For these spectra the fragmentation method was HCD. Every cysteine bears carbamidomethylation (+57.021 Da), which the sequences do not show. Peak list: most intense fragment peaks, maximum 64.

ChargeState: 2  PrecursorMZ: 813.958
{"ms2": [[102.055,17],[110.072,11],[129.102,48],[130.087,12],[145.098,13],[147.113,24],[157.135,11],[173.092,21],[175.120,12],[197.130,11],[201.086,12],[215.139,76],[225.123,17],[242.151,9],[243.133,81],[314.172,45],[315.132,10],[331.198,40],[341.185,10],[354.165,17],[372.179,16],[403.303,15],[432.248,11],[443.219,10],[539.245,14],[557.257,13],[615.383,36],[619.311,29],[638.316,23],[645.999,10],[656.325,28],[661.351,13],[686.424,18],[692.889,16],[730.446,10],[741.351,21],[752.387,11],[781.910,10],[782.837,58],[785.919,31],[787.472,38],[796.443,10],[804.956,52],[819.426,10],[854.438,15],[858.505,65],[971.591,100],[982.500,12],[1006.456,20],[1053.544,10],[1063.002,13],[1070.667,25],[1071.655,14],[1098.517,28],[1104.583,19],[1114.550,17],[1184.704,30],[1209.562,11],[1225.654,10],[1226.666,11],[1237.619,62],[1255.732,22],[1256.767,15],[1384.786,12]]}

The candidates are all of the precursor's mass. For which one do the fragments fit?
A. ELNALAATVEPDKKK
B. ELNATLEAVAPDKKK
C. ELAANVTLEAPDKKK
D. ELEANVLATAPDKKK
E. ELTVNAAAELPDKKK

ELEANVLATAPDKKK, candidate D. Counting the matched b and y ions gives 6 for A, 7 for B, 8 for C, 17 for D and 6 for E.

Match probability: 0.99
Explained peaks: 147.113 [y1]; 403.303 [y3]; 615.383 [y5]; 686.424 [y6]; 787.472 [y7]; 858.505 [y8]; 971.591 [y9]; 1070.667 [y10]; 1184.704 [y11]; 1255.732 [y12]; 1384.786 [y13]; 692.889 [y13²⁺]; 243.133 [b2]; 372.179 [b3]; 443.219 [b4]; 557.257 [b5]; 656.325 [b6]; 129.102 [y1-H2O]; 130.087 [y1-NH3]; 225.123 [b2-H2O]; 354.165 [b3-H2O]; 539.245 [b5-H2O]; 638.316 [b6-H2O]; 752.387 [b7-NH3]; 102.055 [a1]; 215.139 [a2]; 804.956 [p-H2O²⁺]; 145.098 [AT-CO internal]; 173.092 [AT internal]; 201.086 [EA internal]; 314.172 [LEA internal]; 315.132 [EAN internal]; 341.185 [PDK internal]